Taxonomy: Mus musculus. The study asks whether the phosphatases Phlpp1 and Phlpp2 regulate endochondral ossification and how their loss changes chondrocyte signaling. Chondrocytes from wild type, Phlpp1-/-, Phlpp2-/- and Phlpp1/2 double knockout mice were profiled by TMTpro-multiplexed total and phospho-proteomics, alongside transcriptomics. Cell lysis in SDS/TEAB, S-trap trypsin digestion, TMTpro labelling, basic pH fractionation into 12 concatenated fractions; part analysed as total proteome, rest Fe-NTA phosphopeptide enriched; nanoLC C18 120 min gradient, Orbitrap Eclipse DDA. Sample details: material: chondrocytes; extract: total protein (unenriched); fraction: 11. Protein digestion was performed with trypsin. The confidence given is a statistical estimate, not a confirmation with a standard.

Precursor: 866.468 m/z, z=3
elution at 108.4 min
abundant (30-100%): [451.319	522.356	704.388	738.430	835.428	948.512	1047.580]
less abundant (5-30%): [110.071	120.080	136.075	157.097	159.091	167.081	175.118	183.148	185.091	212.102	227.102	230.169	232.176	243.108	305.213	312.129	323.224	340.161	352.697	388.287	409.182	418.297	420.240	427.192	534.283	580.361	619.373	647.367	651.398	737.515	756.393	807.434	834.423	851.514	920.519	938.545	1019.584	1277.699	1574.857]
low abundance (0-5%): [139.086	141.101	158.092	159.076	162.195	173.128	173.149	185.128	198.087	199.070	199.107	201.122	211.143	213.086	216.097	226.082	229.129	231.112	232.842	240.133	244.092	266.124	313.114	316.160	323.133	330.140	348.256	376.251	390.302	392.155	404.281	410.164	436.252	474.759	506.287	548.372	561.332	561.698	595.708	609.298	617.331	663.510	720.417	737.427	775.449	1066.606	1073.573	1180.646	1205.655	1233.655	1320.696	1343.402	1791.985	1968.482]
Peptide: (+304.21)-DNLGMLVWSPNQSLSEAK(+304.21)
Match probability: 99%
Formula: C102[13C]14H187N25[15N]4O35S
Bond coverage: 17 of 17
Order not fixed by the main ion series: none
Fragment assignments: 157.097: internal-SP-CO, 159.091: immonium W, 167.081: internal-SP-H2O, 173.128: internal-SL-CO, 185.091: internal-SP, 198.087: internal-QS-H2O, 201.122: internal-SL, 212.102: internal-PN, 216.097: internal-QS, 243.108: internal-NQ, 305.213: intact tag, 312.129: internal-NQS-H2O, 330.140: internal-NQS, 340.161: internal-PNQ, 420.240: b1, 427.192: internal-SPNQ, 451.319: y1, 506.287: a2, 522.356: y2, 534.283: b2, 619.373: a3, 647.367: b3, 651.398: y3, 704.388: b4, 720.417: y4-H2O, 738.430: y4, 807.434: a5, 835.428: b5, 851.514: y5, 920.519: a6, 938.545: y6, 948.512: b6, 1019.584: a7, 1047.580: b7, 1066.606: y7, 1180.646: y8, 1233.655: b8, 1277.699: y9, 1320.696: b9